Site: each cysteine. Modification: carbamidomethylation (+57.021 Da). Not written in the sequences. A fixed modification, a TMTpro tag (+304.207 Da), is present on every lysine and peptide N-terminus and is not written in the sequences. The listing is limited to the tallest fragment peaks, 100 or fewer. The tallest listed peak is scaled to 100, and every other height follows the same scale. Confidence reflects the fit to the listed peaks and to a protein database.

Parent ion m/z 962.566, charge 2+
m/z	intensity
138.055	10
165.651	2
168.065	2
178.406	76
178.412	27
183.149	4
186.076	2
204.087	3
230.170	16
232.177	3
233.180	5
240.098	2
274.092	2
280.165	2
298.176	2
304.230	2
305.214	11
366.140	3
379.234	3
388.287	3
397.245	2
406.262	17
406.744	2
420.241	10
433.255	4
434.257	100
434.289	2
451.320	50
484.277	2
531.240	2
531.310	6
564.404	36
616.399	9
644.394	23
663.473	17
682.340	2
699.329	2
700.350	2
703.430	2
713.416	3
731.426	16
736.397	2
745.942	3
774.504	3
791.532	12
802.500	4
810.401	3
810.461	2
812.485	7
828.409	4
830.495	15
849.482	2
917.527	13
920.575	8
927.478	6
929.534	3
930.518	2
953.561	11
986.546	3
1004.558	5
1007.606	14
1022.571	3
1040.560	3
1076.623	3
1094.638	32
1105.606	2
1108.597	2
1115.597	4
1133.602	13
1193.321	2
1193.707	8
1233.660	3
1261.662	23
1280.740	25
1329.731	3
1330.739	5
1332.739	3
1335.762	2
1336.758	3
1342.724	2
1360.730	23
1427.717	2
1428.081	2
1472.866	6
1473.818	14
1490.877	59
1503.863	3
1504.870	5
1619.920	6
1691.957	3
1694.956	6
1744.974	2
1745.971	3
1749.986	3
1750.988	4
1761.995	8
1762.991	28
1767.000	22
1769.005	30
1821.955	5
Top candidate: EPISVSSEQVLK (firm)
Modified residues: only the fixed ones
Explained intensity: 63%
Bond coverage: 11 of 11
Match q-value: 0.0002
Order not fixed by the main ion series: none
Peak assignments:
int(PIS-H2O) 280.165
int(PIS) 298.176
cleaved tag 305.214
int(PISV) 397.245
a1 406.262
b1 434.257
y1-NH3 434.289
y1 451.320
int(PISVS) 484.277
b2 531.310
y2 564.404
a3 616.399
b3 644.394
y3 663.473
a4 703.430
b4-H2O 713.416
b4 731.426
y11++ 745.942
y4-NH3 774.504
y4 791.532
a5 802.500
b5-H2O 812.485
b5 830.495
b6 917.527
y5 920.575
precursor-H2O++ 953.561
b7-H2O 986.546
b7 1004.558
y6 1007.606
y7-H2O 1076.623
y7 1094.638
a8 1105.606
b8-H2O 1115.597
b8 1133.602
y8 1193.707
a9 1233.660
b9 1261.662
y9 1280.740
a10 1332.739
b10-H2O 1342.724
b10 1360.730
y11-H2O 1472.866
b11 1473.818
y11 1490.877

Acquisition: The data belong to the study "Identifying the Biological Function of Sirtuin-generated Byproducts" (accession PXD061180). The sample was sourced from Homo sapiens. The digest was prepared with trypsin. Recorded with HCD fragmentation (instrument: Orbitrap Fusion Lumos).